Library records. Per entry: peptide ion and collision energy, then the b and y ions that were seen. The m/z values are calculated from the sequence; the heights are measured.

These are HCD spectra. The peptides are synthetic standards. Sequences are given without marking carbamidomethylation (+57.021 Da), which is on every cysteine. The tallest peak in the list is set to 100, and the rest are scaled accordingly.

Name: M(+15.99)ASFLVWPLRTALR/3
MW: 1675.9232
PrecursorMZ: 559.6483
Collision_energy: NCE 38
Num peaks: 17
175.1190 48 y1
219.0798 50 b2
288.2030 2 y2
306.1118 8 b3
359.2401 3 y3
413.7665 33 y7^2+
460.2878 8 y4
506.8062 61 y8^2+
556.3404 74 y9^2+
609.3286 3 b10^2+
612.8824 66 y10^2+
686.4166 64 y11^2+
729.9326 100 y12^2+
765.4512 30 y13^2+
826.5258 11 y7
1012.6050 5 y8
1111.6735 2 y9

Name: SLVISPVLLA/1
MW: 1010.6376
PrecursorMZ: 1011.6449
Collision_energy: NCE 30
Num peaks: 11
201.1234 46 b2
203.1390 6 y2
300.1918 100 b3
316.2231 15 y3
413.2758 33 b4
500.3079 35 b5
512.3442 63 y5
597.3607 19 b6
599.3763 12 y6
696.4291 35 b7
809.5131 22 b8

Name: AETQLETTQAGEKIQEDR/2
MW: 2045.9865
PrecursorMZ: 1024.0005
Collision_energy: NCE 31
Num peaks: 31
175.1190 53 y1
201.0870 48 b2
290.1459 35 y2
302.1347 22 b3
419.1885 23 y3
430.1932 37 b4
543.2773 33 b5
547.2471 58 y4
660.3311 39 y5
672.3199 19 b6
688.3442 18 y12^2+
752.8655 16 y13^2+
773.3676 10 b7
788.4261 42 y6
809.4076 25 y14^2+
873.4368 18 y15^2+
917.4687 12 y7
923.9607 45 y16^2+
974.4902 93 y8
988.4820 4 y17^2+
1002.4738 10 b9
1045.5272 84 y9
1073.5110 8 b10
1173.5858 55 y10
1259.5750 4 b12
1274.6335 68 y11
1375.6812 100 y12
1500.7540 10 b14
1504.7238 80 y13
1617.8079 29 y14
1628.8126 5 b15

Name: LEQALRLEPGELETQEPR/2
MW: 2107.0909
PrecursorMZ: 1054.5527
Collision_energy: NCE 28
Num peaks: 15
175.1190 4 y1
272.1717 100 y2
442.2296 2 b4
630.3206 25 y5
711.4148 3 b6
824.4988 2 b7
872.4472 17 y7
933.4894 64 y16^2+
953.5414 52 b8
1155.5641 54 y10
1236.6583 16 b11
1284.6067 7 y11
1397.6907 8 y12
1478.7849 13 b13
1836.9338 16 b16

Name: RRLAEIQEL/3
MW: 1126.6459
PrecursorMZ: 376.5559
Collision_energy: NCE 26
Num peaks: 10
132.1019 39 y1
249.1690 1 b4^2+
261.1445 2 y2
313.6903 53 b5^2+
370.2323 60 b6^2+
434.2616 100 b7^2+
498.7829 88 b8^2+
626.3733 2 b5
739.4573 3 b6
867.5159 1 b7

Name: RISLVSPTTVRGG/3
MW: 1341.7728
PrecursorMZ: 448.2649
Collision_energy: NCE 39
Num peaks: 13
270.1924 3 b2
289.1619 8 y3
328.7081 3 b6^2+
344.1928 11 y7^2+
357.2245 28 b3
388.2303 18 y4
470.3085 100 b4
489.2780 50 y5
569.3770 44 b5
590.3256 61 y6
656.4090 19 b6
687.3784 39 y7
774.4105 12 y8

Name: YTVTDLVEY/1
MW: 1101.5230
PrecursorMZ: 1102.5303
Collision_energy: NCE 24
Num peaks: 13
265.1183 2 b2
311.1237 5 y2
364.1867 3 b3
410.1922 3 y3
465.2344 9 b4
523.2762 5 y4
580.2613 34 b5
638.3032 5 y5
693.3454 85 b6
739.3509 13 y6
792.4138 100 b7
838.4193 5 y7
921.4564 58 b8

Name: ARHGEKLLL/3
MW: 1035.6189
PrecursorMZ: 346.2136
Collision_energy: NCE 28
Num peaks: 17
132.1019 54 y1
183.1059 23 b3^2+
211.6166 4 b4^2+
228.1455 18 b2
245.1860 9 y2
276.1379 7 b5^2+
340.1854 49 b6^2+
365.2044 12 b3
396.7274 100 b7^2+
405.2476 2 y7^2+
422.2259 5 b4
453.2694 21 b8^2+
486.3650 4 y4
551.2685 36 b5
672.4291 2 y6
679.3634 36 b6
792.4475 15 b7

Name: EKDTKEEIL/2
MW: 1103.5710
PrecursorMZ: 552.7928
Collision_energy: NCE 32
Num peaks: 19
132.1019 53 y1
245.1860 25 y2
258.1448 22 b2
373.1718 14 b3
374.2286 11 y3
424.2240 4 y7^2+
430.7034 6 b7^2+
474.2195 16 b4
487.2455 9 b8^2+
488.2715 14 y8^2+
503.2711 44 y4
602.3144 8 b5
631.3661 32 y5
731.3570 9 b6
732.4138 62 y6
847.4407 100 y7
860.3996 33 b7
973.4836 17 b8
975.5357 9 y8

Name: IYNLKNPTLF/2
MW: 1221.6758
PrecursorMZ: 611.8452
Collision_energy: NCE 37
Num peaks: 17
166.0863 79 y1
277.1547 65 b2
279.1703 51 y2
380.2180 5 y3
391.1976 100 b3
477.2708 50 y4
504.2816 21 b4
591.3137 18 y5
632.3766 12 b5
719.4086 26 y6
746.4196 65 b6
832.4927 11 y7
843.4723 5 b7
944.5200 12 b8
946.5356 14 y8
1057.6040 2 b9
1109.5990 3 y9

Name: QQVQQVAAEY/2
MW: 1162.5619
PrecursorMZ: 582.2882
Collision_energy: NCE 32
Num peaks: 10
182.0812 100 y1
257.1244 25 b2
311.1237 24 y2
356.1928 76 b3
382.1609 3 y3
484.2514 22 b4
612.3100 63 b5
711.3784 25 b6
782.4155 15 b7
853.4526 10 b8

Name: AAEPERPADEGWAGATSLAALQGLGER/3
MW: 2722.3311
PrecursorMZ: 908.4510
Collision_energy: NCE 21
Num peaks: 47
143.0815 4 b2
175.1190 10 y1
272.1241 4 b3
304.1616 13 y2
361.1830 62 y3
422.2378 2 y8^2+
474.2671 13 y4
531.2885 92 y5
557.8144 4 y11^2+
608.3383 8 y12^2+
654.3206 6 b6
655.2940 17 b12^2+
659.3471 63 y6
672.3675 6 y14^2+
690.8126 23 b13^2+
707.8860 4 y15^2+
719.3233 21 b14^2+
754.8419 37 b15^2+
772.4312 58 y7
805.3657 50 b16^2+
843.4683 85 y8
848.8817 23 b17^2+
905.4238 38 b18^2+
914.5054 100 y9
937.4374 4 b9
940.9423 75 b19^2+
976.4609 62 b20^2+
1027.5895 27 y10
1033.0029 38 b21^2+
1066.4800 2 b10
1097.0322 38 b22^2+
1114.6215 27 y11
1123.5015 8 b11
1125.5430 25 b23^2+
1182.0850 23 b24^2+
1210.5957 6 b25^2+
1215.6692 21 y12
1226.6144 4 y24^2+
1275.1169 6 b26^2+
1286.7063 4 y13
1309.5808 10 b12
1343.7278 17 y14
1380.6179 10 b13
1414.7649 4 y15
1437.6393 4 b14
1508.6764 6 b15
1609.7241 4 b16